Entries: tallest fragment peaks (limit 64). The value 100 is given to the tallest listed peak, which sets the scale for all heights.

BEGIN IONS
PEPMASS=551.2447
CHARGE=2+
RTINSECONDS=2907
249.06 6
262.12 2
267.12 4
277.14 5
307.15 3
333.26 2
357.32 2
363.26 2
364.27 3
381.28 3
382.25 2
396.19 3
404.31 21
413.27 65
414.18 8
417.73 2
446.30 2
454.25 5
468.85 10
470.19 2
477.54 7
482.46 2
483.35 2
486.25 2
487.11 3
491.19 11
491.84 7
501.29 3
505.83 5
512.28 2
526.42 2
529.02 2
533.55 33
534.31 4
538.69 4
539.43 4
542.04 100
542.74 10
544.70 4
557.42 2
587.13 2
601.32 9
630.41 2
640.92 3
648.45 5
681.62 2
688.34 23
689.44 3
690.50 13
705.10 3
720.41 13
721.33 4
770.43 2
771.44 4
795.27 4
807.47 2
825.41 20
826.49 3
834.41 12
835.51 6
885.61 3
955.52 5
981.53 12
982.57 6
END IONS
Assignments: 307.15 (y2), 454.25 (y3), 601.32 (y4), 688.34 (y5), 825.41 (y6), 413.27 (y6^2), 277.14 (b2), 414.18 (b3), 501.29 (b4), 648.45 (b5), 955.52 (b7), 807.47 (y6-18), 404.31 (y6-18^2), 468.85 (y7-18^2), 396.19 (b3-18), 542.04 (prec-18^2), 689.44 (y5+i), 826.49 (y6+i)
Sequence: FEHSFFC(cam)K
Posterior probability: 0.99
Alternative assignments: none in contention
PTMs: carbamidomethylation on C7
Formula: C52H68N12O13S
Theoretical neutral mass: 1100.4750 Da
Matched intensity: 56%
Protein match: Sulfate adenylyltransferase (sat, O34764)
Residues: 313-320
Species: Bacillus subtilis
Order not fixed by the main ion series: F1-E2

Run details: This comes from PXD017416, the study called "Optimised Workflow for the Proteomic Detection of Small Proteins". Source species: Bacillus subtilis subsp. subtilis str. 168. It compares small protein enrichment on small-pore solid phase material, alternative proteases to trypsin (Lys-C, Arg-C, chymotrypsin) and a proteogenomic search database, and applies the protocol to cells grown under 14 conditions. Conditions of this sample: strain: 168 trp+; material: cells; extract: trypsin digest; method: LTQ Orbitrap Elite, CID. Proteolytic enzyme: trypsin. Fragmentation mode: CID. MS2 resolution: low (0.5 m/z tolerance).